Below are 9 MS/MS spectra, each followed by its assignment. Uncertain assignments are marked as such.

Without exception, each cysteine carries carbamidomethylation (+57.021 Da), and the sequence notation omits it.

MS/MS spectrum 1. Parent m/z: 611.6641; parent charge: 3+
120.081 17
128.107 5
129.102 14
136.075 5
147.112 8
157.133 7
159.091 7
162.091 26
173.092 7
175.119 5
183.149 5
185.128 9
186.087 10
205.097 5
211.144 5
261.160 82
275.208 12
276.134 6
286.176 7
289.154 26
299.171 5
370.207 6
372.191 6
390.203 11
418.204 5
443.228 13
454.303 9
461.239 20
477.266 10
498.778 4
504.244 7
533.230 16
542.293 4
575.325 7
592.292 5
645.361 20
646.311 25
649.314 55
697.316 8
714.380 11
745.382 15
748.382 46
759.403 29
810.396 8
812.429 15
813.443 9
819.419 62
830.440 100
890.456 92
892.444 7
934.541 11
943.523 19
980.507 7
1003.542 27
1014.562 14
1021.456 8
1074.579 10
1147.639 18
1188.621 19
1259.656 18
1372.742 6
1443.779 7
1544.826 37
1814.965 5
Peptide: [+26.0157]-VYTAIANALAAVGDSDKK
Probability: 0.85
Annotation:
ion	m/z
b8	830.440
y9	890.456
a2	261.160
y8	819.419
y6	649.314
y7	748.382
y16	1544.826
b7	759.403
y10	1003.542
b2	289.154
b4	461.239
b6	645.361
b9	943.523
y12	1188.621
y13	1259.656
b8-18	812.429
y1-18	129.102
b10	1014.562
b4-18	443.228
y2	275.208
b3	390.203
internal AN	186.087
y4	477.266
y11	1074.579
internal AI	185.128
y1	147.112
internal TA	173.092
y15	1443.779
internal AI-28	157.133
internal TAI	286.176
internal AIAN	370.207
b3-18	372.191
y14	1372.742
internal IAN	299.171
y5	592.292
Y immonium	136.075

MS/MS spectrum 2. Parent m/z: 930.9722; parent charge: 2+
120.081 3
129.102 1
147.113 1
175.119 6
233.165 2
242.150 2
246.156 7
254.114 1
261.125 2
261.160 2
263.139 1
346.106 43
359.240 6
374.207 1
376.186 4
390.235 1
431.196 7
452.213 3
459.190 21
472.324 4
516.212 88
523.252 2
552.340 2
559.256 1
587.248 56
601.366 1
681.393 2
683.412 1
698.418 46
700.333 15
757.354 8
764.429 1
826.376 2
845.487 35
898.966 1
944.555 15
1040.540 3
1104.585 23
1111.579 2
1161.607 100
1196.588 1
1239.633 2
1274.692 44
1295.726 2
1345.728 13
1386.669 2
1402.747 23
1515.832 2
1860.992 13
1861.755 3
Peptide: FIDVM[+15.9949]QAFENFITAAK
Probability: 0.90
Annotation:
ion	m/z
b3	376.186
F immonium	120.081
y9	1040.540
a2	233.165
y10	1111.579
y11	1239.633
y12	1386.669
b2	261.160
precursor-64(2+)	898.966
y1-18	129.102
y1	147.113
y4	390.235
y7	764.429

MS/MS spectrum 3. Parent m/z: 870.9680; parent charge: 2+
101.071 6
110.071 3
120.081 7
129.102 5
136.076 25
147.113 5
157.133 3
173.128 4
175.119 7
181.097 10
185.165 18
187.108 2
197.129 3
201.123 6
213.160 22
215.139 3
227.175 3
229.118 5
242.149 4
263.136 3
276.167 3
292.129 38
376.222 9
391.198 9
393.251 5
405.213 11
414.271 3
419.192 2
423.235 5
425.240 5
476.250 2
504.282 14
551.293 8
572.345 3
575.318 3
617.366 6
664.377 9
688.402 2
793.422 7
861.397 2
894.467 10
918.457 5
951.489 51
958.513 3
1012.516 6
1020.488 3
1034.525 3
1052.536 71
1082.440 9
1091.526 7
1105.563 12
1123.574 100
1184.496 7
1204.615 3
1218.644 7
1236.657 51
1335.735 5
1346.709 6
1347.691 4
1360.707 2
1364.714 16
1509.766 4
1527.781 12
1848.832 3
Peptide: LVYQLATGTEIQFTR as its M+1 isotope
Probability: 0.99
Annotation:
ion	m/z
y10	1123.574
y9	1052.536
y11	1236.657
y8	951.489
internal YQ	292.129
Y immonium	136.076
b2	213.160
a2	185.165
y12	1364.714
b4	504.282
y13	1527.781
y10-18	1105.563
internal YQL	405.213
y7	894.467
y5	664.377
internal VYQ	391.198
b3	376.222
y4	551.293
y6	793.422
y1	175.119
y11-18	1218.644
F immonium	120.081
b5	617.366
y12-18	1346.709
Q immonium	101.071
y3	423.235
y13-18	1509.766
internal QL	242.149
y12-17	1347.691
y2	276.167
y9-18	1034.525
y8(2+)	476.250
b6	688.402

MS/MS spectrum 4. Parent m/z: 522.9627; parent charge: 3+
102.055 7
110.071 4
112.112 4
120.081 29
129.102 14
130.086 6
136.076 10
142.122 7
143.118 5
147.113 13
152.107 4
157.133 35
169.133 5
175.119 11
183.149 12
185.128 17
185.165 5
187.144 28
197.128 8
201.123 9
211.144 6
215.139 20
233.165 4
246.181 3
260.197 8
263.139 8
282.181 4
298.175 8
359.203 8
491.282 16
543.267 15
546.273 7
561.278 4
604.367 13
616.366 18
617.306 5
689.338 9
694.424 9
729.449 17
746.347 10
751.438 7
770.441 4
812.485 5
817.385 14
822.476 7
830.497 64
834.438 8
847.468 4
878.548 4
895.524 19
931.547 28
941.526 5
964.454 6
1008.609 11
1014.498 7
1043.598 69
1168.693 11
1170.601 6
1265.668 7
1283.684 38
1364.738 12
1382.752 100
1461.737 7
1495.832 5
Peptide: ALVIRPLDQW[+15.9949]PSR
Probability: 0.75
Annotation:
ion	m/z
y11	1382.752
y10	1283.684
a2	157.133
b2	185.128
y4-18	543.267
y11-18	1364.738
y1	175.119
y5	689.338
y3	359.203
y8	1014.498
y10-18	1265.668
y9	1170.601
y12	1495.832
b8	878.548
y4	561.278

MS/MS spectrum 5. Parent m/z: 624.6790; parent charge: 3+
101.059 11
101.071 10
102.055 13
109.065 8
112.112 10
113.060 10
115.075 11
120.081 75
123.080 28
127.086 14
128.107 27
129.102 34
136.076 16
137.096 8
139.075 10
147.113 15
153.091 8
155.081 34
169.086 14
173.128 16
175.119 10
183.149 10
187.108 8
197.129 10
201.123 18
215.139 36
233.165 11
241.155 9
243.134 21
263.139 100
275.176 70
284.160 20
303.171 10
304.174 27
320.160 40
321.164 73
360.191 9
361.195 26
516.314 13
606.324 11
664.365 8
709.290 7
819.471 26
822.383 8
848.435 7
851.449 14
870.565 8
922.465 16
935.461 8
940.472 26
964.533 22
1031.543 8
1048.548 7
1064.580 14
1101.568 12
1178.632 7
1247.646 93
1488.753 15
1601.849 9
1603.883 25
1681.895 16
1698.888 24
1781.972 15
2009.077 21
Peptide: no confident match

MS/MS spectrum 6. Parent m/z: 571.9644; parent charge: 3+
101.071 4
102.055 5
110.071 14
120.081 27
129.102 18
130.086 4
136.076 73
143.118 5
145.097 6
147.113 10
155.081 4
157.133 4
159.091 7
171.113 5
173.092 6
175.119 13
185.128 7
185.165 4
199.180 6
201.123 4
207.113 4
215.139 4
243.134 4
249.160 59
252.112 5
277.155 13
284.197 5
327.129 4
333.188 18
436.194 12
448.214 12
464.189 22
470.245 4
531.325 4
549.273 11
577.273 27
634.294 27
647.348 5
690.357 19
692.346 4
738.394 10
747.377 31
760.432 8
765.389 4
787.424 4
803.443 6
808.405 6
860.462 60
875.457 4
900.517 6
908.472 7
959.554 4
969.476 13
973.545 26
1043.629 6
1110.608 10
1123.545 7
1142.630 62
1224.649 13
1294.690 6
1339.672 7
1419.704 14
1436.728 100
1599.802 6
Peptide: LYPDNHIIIWDSAR as its M+1 isotope
Probability: 0.99
Annotation:
ion	m/z
y12	1436.728
Y immonium	136.076
y7	860.462
a2	249.160
y6	747.377
internal PDNHI	577.273
y5	634.294
y8	973.545
internal PDNH	464.189
internal PDNHII	690.357
y3	333.188
H immonium	110.071
y12-17	1419.704
y1	175.119
b2	277.155
y10	1224.649
y4	448.214
y9	1110.608
W immonium	159.091
y11	1339.672
y13	1599.802
internal PDN	327.129

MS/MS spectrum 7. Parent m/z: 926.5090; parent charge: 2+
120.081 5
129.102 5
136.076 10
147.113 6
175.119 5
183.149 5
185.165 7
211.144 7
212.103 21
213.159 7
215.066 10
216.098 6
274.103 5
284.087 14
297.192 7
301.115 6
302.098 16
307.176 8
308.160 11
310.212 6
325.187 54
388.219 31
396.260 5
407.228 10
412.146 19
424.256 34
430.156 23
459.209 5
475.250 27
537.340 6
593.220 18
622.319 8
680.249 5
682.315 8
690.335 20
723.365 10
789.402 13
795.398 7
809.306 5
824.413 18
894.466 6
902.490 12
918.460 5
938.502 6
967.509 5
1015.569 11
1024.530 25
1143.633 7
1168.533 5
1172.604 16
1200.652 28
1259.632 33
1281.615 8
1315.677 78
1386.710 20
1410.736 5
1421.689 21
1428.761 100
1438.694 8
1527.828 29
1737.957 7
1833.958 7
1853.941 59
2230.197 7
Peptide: NPLVLN[+0.9840]GQLLVGNCLAR
Probability: 0.99
Annotation:
ion	m/z
y13	1428.761
y12	1315.677
b3	325.187
b4	424.256
y14	1527.828
y11	1200.652
b2	212.103
y6	690.335
y7	789.402
y8	902.490
y9	1015.569
b3-17	308.160
b4-17	407.228
b3-18	307.176
internal LV	213.159
internal PL	211.144
y10	1143.633
internal LV-28	185.165
a3	297.192
y16	1737.957
internal N[+0.9840]GQ	301.115
internal PLV	310.212
b5	537.340
y1	175.119
a4	396.260
internal PL-28	183.149

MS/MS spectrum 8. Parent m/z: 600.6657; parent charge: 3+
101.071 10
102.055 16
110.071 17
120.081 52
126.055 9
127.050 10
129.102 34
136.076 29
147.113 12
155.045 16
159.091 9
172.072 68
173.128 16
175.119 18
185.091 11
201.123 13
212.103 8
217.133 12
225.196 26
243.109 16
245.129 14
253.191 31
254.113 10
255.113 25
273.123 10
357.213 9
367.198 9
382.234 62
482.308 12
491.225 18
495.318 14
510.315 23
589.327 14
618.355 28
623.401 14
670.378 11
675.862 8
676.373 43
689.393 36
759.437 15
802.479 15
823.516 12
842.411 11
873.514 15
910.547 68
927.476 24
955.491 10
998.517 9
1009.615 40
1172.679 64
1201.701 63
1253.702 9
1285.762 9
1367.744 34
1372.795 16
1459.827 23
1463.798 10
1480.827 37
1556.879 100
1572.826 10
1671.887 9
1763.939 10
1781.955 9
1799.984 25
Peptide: GNAPSSIYVSSLLHVVR as its M+1 isotope
Probability: 0.99
Annotation:
ion	m/z
y14	1556.879
y8	910.547
b2	172.072
y10	1172.679
y9	1009.615
Y immonium	136.076
y13	1459.827
y4	510.315
y1	175.119
H immonium	110.071
y12	1372.795
b2-17	155.045
b3	243.109
y5	623.401
y7	823.516
y11	1285.762

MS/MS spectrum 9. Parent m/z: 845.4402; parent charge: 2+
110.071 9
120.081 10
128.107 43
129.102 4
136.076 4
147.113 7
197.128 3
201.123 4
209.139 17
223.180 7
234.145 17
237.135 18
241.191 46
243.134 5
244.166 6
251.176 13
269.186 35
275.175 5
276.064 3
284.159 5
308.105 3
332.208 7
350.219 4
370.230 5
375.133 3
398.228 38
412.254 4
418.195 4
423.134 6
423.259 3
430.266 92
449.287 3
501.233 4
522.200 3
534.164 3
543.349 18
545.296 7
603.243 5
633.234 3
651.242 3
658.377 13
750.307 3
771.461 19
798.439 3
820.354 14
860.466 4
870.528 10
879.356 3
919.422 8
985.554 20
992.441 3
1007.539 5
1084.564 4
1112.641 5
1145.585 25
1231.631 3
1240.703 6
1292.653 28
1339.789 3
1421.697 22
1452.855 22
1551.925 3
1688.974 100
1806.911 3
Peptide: [+42.0106]-LLEFCDVLDIPVSK
Probability: 0.90
Annotation:
ion	m/z
y4	430.266
a2	241.191
a1	128.107
b3	398.228
b2	269.186
y11	1292.653
y10	1145.585
y12	1421.697
y9	985.554
y7	771.461
y5	543.349
y2	234.145
b6	820.354
b2-18	251.176
y6	658.377
y8	870.528
F immonium	120.081
b7	919.422
b4	545.296
y1	147.113
internal FCD	423.134
internal LE	243.134
internal PVS	284.159
a3	370.230
y1-18	129.102
y4-18	412.254
internal CD	276.064
internal PV	197.128
internal FCDV	522.200
internal FC	308.105
internal CDV	375.133

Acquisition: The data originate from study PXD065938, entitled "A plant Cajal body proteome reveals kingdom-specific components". The sample comes from Nicotiana benthamiana. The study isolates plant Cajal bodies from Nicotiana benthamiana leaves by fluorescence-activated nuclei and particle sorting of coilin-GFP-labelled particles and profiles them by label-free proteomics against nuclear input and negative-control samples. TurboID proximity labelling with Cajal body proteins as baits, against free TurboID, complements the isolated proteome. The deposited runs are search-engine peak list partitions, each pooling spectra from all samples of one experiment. Digestion: trypsin. Note that fragments of known charge are reported as if singly charged.